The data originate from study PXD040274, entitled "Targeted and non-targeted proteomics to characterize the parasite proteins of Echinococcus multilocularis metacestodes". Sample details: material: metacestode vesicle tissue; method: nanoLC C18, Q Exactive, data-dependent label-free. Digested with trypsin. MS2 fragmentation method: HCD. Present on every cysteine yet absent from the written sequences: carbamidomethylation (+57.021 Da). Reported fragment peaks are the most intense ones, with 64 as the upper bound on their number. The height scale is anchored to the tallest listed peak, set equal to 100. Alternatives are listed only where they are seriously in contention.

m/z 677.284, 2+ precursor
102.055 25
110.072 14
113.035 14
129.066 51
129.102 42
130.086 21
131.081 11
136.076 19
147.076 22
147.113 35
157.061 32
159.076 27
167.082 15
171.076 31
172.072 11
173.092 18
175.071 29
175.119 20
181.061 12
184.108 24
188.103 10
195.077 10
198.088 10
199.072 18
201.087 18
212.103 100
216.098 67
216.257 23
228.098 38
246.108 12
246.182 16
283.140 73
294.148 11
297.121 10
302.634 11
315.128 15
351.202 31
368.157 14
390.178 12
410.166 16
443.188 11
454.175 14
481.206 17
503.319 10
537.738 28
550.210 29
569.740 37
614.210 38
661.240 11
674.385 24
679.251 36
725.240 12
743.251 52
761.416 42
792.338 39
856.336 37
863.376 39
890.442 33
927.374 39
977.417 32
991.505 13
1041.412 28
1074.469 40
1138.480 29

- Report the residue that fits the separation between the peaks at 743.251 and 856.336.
  Gap of 113.085 observed, consistent with residue mass 113.084 for leucine or isoleucine (L/I).

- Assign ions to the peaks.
  147.113 -> y1 +K, 294.148 -> y2 +M[Oxidation], 454.175 -> y3 +C, 614.210 -> y4 +C, 743.251 -> y5 +E, 856.336 -> y6 +L, 927.374 -> y7 +A, 1041.412 -> y8 +N, 569.740 -> y9^2 +P, 216.098 -> b2 +TN, 129.102 -> y1-H2O, 130.086 -> y1-NH3, 390.178 -> y3-CH4SO, 550.210 -> y4-CH4SO, 679.251 -> y5-CH4SO, 725.240 -> y5-H2O, 792.338 -> y6-CH4SO, 863.376 -> y7-CH4SO, 977.417 -> y8-CH4SO, 1074.469 -> y9-CH4SO, 537.738 -> y9-CH4SO^2, 198.088 -> b2-H2O, 199.072 -> b2-NH3, 410.166 -> b4-NH3, 481.206 -> b5-NH3, 188.103 -> a2, 283.140 -> internal PNA, 102.055 -> imm. E

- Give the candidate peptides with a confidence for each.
  TNPNALECCM[Oxidation]K - 99%

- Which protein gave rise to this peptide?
  phosphoenolpyruvate carboxykinase (GTP) (I3NX80), residues 365 to 375; the same sequence is also encoded elsewhere (other genes: 2).

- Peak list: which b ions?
  b2.

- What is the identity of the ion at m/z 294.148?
  The m/z 294.148 peak is y2, meaning the last 2 residues (MK), charge 1+.